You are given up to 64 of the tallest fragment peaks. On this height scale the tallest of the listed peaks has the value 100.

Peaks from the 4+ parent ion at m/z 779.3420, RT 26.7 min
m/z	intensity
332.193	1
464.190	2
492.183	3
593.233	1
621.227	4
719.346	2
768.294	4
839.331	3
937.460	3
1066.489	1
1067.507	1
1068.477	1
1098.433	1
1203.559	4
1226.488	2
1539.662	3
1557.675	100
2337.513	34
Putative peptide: unidentified

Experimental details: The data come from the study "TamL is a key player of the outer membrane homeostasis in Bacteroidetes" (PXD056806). Material from Flavobacterium johnsoniae was analysed. Experimental condition: medium: CYE medium. Proteins were cut into peptides with trypsin. Spectrometer: timsTOF Pro.